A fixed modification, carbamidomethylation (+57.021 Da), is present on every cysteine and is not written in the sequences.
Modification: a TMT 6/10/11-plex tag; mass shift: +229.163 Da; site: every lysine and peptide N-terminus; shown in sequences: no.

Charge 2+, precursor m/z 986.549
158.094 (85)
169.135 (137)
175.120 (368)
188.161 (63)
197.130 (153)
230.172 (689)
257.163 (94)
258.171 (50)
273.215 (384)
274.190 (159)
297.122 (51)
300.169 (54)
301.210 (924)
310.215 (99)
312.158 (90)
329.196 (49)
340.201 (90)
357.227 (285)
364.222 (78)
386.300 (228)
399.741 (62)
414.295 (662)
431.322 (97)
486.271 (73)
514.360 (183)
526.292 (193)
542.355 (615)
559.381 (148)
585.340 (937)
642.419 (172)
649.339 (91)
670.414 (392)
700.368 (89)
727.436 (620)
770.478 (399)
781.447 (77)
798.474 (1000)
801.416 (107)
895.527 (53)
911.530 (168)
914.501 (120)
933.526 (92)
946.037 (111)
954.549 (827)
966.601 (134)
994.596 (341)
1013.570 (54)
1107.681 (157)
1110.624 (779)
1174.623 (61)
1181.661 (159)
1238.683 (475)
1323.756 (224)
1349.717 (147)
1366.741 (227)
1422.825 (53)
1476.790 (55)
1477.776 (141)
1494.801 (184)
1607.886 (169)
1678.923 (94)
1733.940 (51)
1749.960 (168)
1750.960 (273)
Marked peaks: y1-NH3+ = 158.09; int PV-CO = 169.14; y1+ = 175.12; int PV = 197.13; intact tag = 230.17; y2-NH3+ = 257.16; a1+ = 273.22; y2+ = 274.19; b1+ = 301.21; int PVI = 310.22; y3-CH4SO+ = 357.23; a2+ = 386.30; b2+ = 414.30; y4-CH4SO+ = 486.27; a3+ = 514.36; int PVITD = 526.29; b3+ = 542.36; y5-CH4SO+ = 585.34; a4+ = 642.42; y5+ = 649.34; b4+ = 670.41; y6-CH4SO+ = 700.37; b5+ = 727.44; a6+ = 770.48; b6-NH3+ = 781.45; b6+ = 798.47; y7-CH4SO+ = 801.42; b7+ = 895.53; y8-CH4SO+ = 914.50; precursor-CH4SO++ = 954.55; a8+ = 966.60; b8+ = 994.60; y9-CH4SO+ = 1013.57; b9+ = 1107.68; y10-CH4SO+ = 1110.62; y10+ = 1174.62; y11-CH4SO+ = 1181.66; y12-CH4SO+ = 1238.68; b11+ = 1323.76; y13-CH4SO+ = 1366.74; b12+ = 1422.83; y14-CH4SO+ = 1494.80; y15-CH4SO+ = 1607.89
Likeliest peptide: ALQQGAPVITDVEM[+15.9949]VR (0.99)
Chemical formula: C82[13C]4H147N22[15N]O27S
Monoisotopic mass: 1971.0662 Da
Intensity explained: 86%
Protein's organism: Desulfitobacterium hafniense

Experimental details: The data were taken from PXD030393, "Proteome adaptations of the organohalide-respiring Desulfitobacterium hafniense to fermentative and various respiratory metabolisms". Material from Desulfitobacterium hafniense DCB-2 was analysed. Digestion: trypsin. Tandem mass spectra were obtained on Orbitrap Fusion Lumos by means of HCD fragmentation.